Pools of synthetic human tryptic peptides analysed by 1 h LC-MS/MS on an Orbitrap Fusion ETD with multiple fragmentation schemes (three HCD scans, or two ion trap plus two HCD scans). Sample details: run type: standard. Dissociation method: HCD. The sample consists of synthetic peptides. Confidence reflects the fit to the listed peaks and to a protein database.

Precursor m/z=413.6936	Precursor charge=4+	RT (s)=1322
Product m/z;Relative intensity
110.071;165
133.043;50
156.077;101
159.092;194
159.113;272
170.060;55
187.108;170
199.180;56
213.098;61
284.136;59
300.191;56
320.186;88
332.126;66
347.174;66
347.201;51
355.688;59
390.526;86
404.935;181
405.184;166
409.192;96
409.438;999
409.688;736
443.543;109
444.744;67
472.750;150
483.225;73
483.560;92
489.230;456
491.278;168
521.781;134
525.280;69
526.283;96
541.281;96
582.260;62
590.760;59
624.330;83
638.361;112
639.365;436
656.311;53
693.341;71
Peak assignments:
156.08 y_1
213.10 y_2
472.75 y_8^2+
541.28 y_9^2+
443.54 y_11^3+
489.23 y_12^3+
590.76 b_9-NH3^2+
409.19 precursor-H2O^4+
409.44 precursor-NH3^4+
110.07 immonium H
133.04 immonium C(cam)
159.09 immonium W
409.69 precursor-NH3^4+ M+1
Sequences that fit:
  WHSC[Carbamidomethyl]HSRVFIEGH - 99%
Mods: carbamidomethylation on C4
Elemental formula: C73H102N24O19S
Cleavages seen: 6 of 12
Precursor neutral mass: 1650.745 Da